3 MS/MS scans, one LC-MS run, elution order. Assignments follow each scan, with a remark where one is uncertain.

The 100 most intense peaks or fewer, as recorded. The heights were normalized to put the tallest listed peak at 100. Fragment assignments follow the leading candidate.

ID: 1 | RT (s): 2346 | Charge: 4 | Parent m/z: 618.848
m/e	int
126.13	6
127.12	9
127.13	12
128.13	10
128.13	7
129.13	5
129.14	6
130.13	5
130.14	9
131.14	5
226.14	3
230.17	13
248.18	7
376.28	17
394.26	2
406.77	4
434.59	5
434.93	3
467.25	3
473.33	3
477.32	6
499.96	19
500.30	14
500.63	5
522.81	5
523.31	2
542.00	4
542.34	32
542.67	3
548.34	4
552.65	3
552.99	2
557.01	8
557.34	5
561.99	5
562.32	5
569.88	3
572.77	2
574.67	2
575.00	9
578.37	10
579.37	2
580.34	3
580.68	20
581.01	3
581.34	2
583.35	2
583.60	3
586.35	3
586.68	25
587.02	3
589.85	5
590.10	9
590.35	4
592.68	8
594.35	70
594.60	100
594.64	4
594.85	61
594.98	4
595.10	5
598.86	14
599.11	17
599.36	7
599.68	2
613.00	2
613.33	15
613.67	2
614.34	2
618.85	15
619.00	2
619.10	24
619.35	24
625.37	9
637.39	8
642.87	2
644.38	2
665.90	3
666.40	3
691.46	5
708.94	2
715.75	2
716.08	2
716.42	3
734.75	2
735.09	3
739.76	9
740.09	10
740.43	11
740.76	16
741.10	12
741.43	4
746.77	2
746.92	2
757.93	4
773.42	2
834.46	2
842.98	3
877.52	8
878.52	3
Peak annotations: 594.60 = precursor-H3PO4++++ iso1, 594.35 = precursor-H3PO4++++, 594.85 = precursor-H3PO4++++ iso2, 619.35 = precursor++++ iso2, 619.10 = precursor++++ iso1, 376.28 = y1, 618.85 = precursor++++, 230.17 = cleaved tag, 127.13 = reporter, 578.37 = y3, 128.13 = reporter, 127.12 = reporter, 130.14 = reporter, 877.52 = y6, 128.13 = reporter, 129.14 = reporter, 126.13 = reporter, 477.32 = y2, 691.46 = y4, 434.59 = b7+++, 130.13 = reporter, 522.81 = b5++, 595.10 = precursor-H3PO4++++ iso3, 131.14 = reporter, 129.13 = reporter, 594.64 = b11+++, 594.98 = b11+++ iso1, 666.40 = y10-H3PO4++ iso1, 878.52 = y6 iso1, 434.93 = b7+++ iso1, 665.90 = y10-H3PO4++, 579.37 = y3 iso1, 614.34 = precursor-H2O++++, 394.26 = b3++, 642.87 = b7-NH3++, 523.31 = b5++ iso1
Interpretation: [TMT6plex]-AK[TMT6plex]EQETRIT[Phospho]GEITTK[TMT6plex]
Certainty: 0.70
Other contenders: [TMT6plex]-AK[TMT6plex]EQET[Phospho]RITGEITTK[TMT6plex] (0.25)
Species: Mus musculus
Measured neutral mass: 2471.363 Da

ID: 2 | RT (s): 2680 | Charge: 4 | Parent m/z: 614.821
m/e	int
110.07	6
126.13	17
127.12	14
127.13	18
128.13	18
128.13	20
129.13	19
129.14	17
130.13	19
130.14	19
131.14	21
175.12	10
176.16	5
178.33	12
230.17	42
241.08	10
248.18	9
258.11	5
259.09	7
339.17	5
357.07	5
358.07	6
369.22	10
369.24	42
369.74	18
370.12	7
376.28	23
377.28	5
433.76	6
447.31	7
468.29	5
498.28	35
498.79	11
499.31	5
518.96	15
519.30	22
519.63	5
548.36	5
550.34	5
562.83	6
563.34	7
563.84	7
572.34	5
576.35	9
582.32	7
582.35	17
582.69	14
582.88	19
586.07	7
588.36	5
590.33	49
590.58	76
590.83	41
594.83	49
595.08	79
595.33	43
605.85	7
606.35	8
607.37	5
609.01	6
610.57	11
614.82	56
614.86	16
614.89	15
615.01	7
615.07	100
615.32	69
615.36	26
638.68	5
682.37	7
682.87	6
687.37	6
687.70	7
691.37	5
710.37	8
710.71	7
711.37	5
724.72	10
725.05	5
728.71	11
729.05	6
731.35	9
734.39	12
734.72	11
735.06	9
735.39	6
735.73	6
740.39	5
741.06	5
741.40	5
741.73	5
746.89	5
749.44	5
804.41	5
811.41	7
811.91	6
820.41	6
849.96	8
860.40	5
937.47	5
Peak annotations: 590.58 = precursor-H3PO4++++ iso1, 614.82 = precursor++++, 590.33 = precursor-H3PO4++++, 230.17 = cleaved tag, 369.24 = y6++, 590.83 = precursor-H3PO4++++ iso2, 498.28 = y8++, 519.30 = y11+++ iso1, 131.14 = reporter, 128.13 = reporter, 129.13 = reporter, 130.13 = reporter, 130.14 = reporter, 128.13 = reporter, 369.74 = y6++ iso1, 127.13 = reporter, 126.13 = reporter, 129.14 = reporter, 518.96 = y11+++, 127.12 = reporter, 610.57 = precursor-NH3++++, 498.79 = y8++ iso1, 175.12 = y1, 369.22 = y3, 731.35 = b9++, 687.70 = y16+++ iso1, 682.37 = b9-H3PO4++, 811.41 = b11-H3PO4++, 433.76 = y7++, 811.91 = b11-H3PO4++ iso1, 682.87 = b9-H3PO4++ iso1, 687.37 = y16+++, 468.29 = y4, 607.37 = y5-NH3, 804.41 = b6-H3PO4, 519.63 = y11+++ iso2, 746.89 = b10-H3PO4++, 860.40 = b11++
Interpretation: [TMT6plex]-S[Phospho]FAATDSK[TMT6plex]DEELRVPPR
Certainty: 0.90
Modifications: a TMT 6/10/11-plex tag on the N-terminus, phosphorylation on S1 and a TMT 6/10/11-plex tag on K8
Calculated monoisotopic mass: 2455.2514 Da
Species: Mus musculus
Measured neutral mass: 2455.255 Da

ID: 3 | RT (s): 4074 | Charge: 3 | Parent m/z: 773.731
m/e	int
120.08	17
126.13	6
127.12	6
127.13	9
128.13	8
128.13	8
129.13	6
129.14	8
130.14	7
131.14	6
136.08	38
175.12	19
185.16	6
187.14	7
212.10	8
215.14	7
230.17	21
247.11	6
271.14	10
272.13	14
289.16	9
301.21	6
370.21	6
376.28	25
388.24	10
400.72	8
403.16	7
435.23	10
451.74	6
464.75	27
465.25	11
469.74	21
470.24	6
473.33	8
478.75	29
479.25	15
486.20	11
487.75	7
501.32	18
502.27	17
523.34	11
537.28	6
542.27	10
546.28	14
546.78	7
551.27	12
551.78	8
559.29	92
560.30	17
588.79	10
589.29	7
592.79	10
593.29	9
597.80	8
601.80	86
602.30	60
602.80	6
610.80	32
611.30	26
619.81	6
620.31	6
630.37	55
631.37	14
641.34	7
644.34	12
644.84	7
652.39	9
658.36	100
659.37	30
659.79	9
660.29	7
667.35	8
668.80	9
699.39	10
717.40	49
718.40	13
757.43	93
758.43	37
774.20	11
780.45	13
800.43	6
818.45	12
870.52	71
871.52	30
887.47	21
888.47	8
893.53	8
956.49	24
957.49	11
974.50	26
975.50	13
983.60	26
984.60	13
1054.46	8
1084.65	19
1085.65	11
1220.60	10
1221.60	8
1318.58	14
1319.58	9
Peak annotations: 658.36 = y6, 757.43 = y7, 559.29 = y5, 870.52 = y8, 630.37 = b4, 717.40 = b5, 136.08 = imm Y, 758.43 = y7 iso1, 871.52 = y8 iso1, 659.37 = y6 iso1, 983.60 = y9, 974.50 = b8-H3PO4, 230.17 = cleaved tag, 887.47 = b7-H3PO4, 1084.65 = y10, 175.12 = y1, 501.32 = b3, 502.27 = y4, 560.30 = y5 iso1, 1318.58 = b10-H2O, 272.13 = y2-NH3, 631.37 = b4 iso1, 984.60 = y9 iso1, 975.50 = b8-H3PO4 iso1, 718.40 = b5 iso1, 818.45 = b6, 1085.65 = y10 iso1, 699.39 = b5-H2O, 388.24 = b2, 542.27 = y5-NH3, 271.14 = internal VGN, 127.13 = reporter, 289.16 = y2, 1319.58 = b10-H2O iso1, 1054.46 = b8-H2O, 473.33 = a3, 129.14 = reporter, 128.13 = reporter, 128.13 = reporter, 888.47 = b7-H3PO4 iso1, 187.14 = internal TL-CO, 215.14 = internal TL, 641.34 = y6-NH3, 130.14 = reporter, 131.14 = reporter, 129.13 = reporter, 370.21 = internal VVGN, 800.43 = b6-H2O, 127.12 = reporter, 301.21 = b1, 126.13 = reporter
Interpretation: [TMT6plex]-ASIESTS[Phospho]SYTLLVVGNVNR
Certainty: 0.65
Other contenders: [TMT6plex]-ASIESTSS[Phospho]YTLLVVGNVNR (0.20); [TMT6plex]-ASIEST[Phospho]SSYTLLVVGNVNR (0.15)
Species: Mus musculus
Measured neutral mass: 2318.171 Da

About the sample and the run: The sample was sourced from Mus musculus. Recorded for this sample: strain: C57BL/6J; material: quadriceps muscle; extract: TiO2 phosphopeptide enrichment (acetyl-lysine flow-through); sex: male; mixed groups: young, aged, aged + Corylin, pooled reference. Digestion was done with trypsin. Instrument = Orbitrap Fusion Lumos.